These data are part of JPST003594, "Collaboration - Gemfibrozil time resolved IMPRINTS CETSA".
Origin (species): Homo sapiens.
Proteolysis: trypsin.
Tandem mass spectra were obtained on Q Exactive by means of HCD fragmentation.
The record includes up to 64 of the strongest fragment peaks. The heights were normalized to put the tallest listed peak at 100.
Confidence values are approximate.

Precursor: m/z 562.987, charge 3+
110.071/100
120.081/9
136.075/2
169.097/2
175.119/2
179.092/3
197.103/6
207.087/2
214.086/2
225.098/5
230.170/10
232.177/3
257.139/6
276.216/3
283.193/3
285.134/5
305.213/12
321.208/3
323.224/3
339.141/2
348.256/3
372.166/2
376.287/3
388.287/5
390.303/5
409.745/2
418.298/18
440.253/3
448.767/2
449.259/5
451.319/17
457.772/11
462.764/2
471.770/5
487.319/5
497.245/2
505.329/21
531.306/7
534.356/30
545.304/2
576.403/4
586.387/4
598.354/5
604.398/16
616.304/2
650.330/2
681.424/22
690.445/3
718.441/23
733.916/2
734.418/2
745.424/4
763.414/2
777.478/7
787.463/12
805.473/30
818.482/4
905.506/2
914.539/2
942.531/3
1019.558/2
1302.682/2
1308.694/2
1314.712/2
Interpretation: [+304.2071]-LSVNSHFM[+15.9949]K[+304.2071] 0.99
PTMs: a TMTpro tag on the N-terminus, oxidation on M8 and a TMTpro tag on K9
Chemical formula: C63[13C]14H125N15[15N]4O20S
Cleavages seen: 8 of 8
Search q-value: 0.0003
Protein: Acyl carrier protein, mitochondrial (NDUFAB1, O14561)
Position in protein: 98-106
Taxon: Homo sapiens
Measured neutral mass: 1685.939 Da
Order not shown by the fragments: none
Annotation: y_1 at 451.319 | y_2 at 598.354 | y_3 at 745.424 | b_1 at 418.298 | b_2 at 505.329 | b_3 at 604.398 | b_4 at 718.441 | b_5 at 805.473 | b_6 at 942.531 | b_6^2 at 471.770 | b_7^2 at 545.304 | y_2-64 at 534.356 | y_3-64 at 681.424 | y_4-64 at 818.482 | y_6-64 at 1019.558 | b_2-18 at 487.319 | b_3-18 at 586.387 | b_5-18 at 787.463 | b_6-18^2 at 462.764 | a_1 at 390.303 | a_3 at 576.403 | a_4 at 690.445 | a_5 at 777.478 | a_6 at 914.539 | internal-SH-28 at 197.103 | internal-SH-18 at 207.087 | internal-SH at 225.098 | internal-HF-28 at 257.139 | internal-HF at 285.134 | internal-NSH at 339.141 | internal-SHF at 372.166 | imm(H) at 110.071 | imm(F) at 120.081 | whole tag at 305.213